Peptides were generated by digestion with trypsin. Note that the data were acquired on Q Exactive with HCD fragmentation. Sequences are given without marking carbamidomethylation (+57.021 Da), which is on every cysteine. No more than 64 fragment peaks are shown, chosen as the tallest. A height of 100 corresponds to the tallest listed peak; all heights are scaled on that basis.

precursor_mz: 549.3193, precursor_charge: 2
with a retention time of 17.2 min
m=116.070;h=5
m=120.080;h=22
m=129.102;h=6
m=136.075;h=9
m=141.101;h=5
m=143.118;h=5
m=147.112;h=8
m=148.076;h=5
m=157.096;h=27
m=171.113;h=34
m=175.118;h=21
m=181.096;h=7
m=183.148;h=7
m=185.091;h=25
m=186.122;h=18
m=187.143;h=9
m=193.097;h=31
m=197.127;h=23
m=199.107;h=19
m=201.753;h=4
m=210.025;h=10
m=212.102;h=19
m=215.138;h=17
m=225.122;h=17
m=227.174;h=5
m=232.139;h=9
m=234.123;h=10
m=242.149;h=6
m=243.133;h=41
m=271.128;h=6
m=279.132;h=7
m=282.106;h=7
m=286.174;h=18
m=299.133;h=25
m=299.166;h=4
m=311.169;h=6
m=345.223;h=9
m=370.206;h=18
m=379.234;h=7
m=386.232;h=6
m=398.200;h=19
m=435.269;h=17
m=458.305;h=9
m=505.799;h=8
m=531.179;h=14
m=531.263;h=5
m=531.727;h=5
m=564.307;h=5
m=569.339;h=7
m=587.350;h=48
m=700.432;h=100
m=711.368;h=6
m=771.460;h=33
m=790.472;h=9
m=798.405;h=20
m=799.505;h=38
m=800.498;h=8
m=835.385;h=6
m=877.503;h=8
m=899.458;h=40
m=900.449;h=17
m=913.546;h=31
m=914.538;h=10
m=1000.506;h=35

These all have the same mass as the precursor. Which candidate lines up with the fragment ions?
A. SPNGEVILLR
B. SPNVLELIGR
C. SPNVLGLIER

Selected: B, SPNVLELIGR. b and y ions that find a matching peak: 6 for A, 12 for B and 9 for C.

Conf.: near certain
Identified fragments: a2 157.096, y1 175.118, b2 185.091, y2 232.139, b3-NH3 282.106, b3 299.133, internal-PNV 311.169, y3 345.223, a4 370.206, b4 398.200, y4 458.305, y9^2 505.799, y5-H2O 569.339, y5 587.350, y6 700.432, y7 799.505, y8 913.546